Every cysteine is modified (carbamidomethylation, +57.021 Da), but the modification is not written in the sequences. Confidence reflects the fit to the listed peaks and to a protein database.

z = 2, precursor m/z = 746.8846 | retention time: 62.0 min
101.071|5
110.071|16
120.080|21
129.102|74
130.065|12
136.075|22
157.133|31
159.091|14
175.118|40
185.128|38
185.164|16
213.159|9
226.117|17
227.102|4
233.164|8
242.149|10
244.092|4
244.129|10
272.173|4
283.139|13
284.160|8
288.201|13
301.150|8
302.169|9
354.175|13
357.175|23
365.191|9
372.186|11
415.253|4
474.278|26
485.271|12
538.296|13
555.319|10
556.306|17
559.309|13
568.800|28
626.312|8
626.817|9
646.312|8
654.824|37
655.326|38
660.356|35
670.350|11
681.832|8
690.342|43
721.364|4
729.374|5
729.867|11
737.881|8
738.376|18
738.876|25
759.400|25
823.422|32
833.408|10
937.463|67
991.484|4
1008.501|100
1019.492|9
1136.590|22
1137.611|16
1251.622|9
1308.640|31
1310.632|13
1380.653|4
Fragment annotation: 175.118: y(1) +R | 288.201: y(2) +L | 474.278: y(3) +W | 660.356: y(4) +W | 823.422: y(5) +Y | 937.463: y(6) +N | 1008.501: y(7) +A | 1136.590: y(8) +K | 568.800: y(8)++ | 1251.622: y(9) +D | 626.312: y(9)++ | 1308.640: y(10) +G | 654.824: y(10)++ | 690.342: y(11)++ +A | 185.128: b(2) +LA | 242.149: b(3) +G | 357.175: b(4) +D | 485.271: b(5) +K | 556.306: b(6) +A | 670.350: b(7) +N | 833.408: b(8) +Y | 1019.492: b(9) +W | 646.312: y(10)-NH3++ | 681.832: y(11)-NH3++ | 538.296: b(6)-H2O | 157.133: a(2) | 737.881: prec-H2O++ | 738.376: prec-NH3++ | 244.092: int(AGD) | 244.129: int(DK) | 301.150: int(GDK) | 372.186: int(AGDK) | 136.075: imm. Y | 159.091: imm. W | 626.817: y(9)++ isotope | 655.326: y(10)++ isotope | 738.876: prec-NH3++ isotope
Putative peptide: LAGDKANYWWLR
Confidence: near certain, 99%
Close rivals: none
PTMs: none | Chemical formula: C71H101N19O17 | Calculated mass: 1491.7623 Da | Error: -5.1 ppm | Protein match: Bifunctional purine biosynthesis protein ATIC (ATIC, P31939) | Residues the ladder does not order: none

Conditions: In terms of species, the sample is from Homo sapiens. The sample: extract: whole proteome; method: triplex SILAC (light/medium/heavy), basic reversed-phase fractionation, Q Exactive; silac mix: light lenalidomide 1 uM, medium lenalidomide 10 uM, heavy DMSO; fraction: 21. The proteins underwent trypsin digestion. Fragmentation | HCD.